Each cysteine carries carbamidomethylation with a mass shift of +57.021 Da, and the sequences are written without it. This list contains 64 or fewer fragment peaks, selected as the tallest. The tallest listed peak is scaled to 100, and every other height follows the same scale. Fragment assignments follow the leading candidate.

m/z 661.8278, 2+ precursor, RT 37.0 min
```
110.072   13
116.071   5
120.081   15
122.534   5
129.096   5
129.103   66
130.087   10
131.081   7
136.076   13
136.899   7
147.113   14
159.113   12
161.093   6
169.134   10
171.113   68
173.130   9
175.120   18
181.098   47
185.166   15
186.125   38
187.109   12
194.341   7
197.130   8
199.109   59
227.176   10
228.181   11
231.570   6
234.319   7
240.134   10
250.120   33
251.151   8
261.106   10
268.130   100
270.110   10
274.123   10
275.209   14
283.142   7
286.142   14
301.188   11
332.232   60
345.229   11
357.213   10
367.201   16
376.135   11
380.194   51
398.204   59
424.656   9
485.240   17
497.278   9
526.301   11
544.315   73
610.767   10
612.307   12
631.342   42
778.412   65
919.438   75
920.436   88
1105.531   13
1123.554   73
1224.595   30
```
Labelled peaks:
- b3-H2O, 268.13
- y8-H2O, 920.44
- y5, 544.32
- a2, 171.11
- y1-H2O, 129.10
- y7, 778.41
- y3, 332.23
- internal-PDGK, 398.20
- b2, 199.11
- b2-H2O, 181.10
- y6, 631.34
- internal-GK, 186.13
- b4-H2O, 367.20
- imm(F), 120.08
- y2, 275.21
- y1, 147.11
- b3, 286.14
- internal-SV-CO, 159.11
- internal-SV, 187.11
- y5-H2O, 526.30
- internal-PDG, 270.11
- y1-NH3, 130.09
Shortlist: {"PTSVCFSPDGKK": 0.99}
Chemical formula: C57H91N15O19S; Monoisotopic mass: 1321.6336 Da; Share of listed intensity explained: 61%; Cleavages seen: 8 of 11; Protein: Peptidylprolyl isomerase domain and WD repeat-containing protein 1 (PPWD1, Q96BP3); Location: 283-294

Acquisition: The biological material was derived from Homo sapiens. Precursors were fragmented using HCD.